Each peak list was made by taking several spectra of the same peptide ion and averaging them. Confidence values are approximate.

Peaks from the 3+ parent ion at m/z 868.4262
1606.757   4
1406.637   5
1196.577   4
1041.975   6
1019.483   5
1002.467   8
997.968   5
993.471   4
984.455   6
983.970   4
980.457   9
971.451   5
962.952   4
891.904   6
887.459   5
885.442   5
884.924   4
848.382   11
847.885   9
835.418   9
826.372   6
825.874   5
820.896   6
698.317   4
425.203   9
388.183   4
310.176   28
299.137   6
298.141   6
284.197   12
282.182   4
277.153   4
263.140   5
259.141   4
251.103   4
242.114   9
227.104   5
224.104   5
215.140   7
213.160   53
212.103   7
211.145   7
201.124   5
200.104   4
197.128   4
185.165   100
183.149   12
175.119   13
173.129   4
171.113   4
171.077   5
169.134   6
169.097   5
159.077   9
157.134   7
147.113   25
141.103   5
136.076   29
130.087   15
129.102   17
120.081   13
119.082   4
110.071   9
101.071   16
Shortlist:
- VIASTQPAQTTVYLEQPEAIDYK, carrying a potassium ion in place of a proton (+37.956 Da) at an undetermined site	90%
Protein match: Cytosine deaminase (codA, P25524); Position in protein: 404-426; Protein's organism: Escherichia coli
Interpreted peaks: y_1 +K 147.11 | y_2 +Y 310.18 | y_3 +D 425.20 | y_7 835.42 | y_11 1406.64 | y_17^2 1002.47 | b_2 +VI 213.16 | b_3 +A 284.20 | y_1-18 129.10 | y_1-17 130.09 | y_17-18^2 993.47 | a_2 185.17 | internal PA-28 141.10 | internal AS 159.08 | internal PA 169.10 | internal TV-28 173.13 | internal AQ 200.10 | internal TV 201.12 | internal PE 227.10 | internal VY 263.14 | internal YL 277.15 | internal PEA 298.14 | internal ASTQ 388.18 | Imm-Q 101.07 | Imm-Y 136.08

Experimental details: Biological source: Escherichia coli. These are HCD spectra.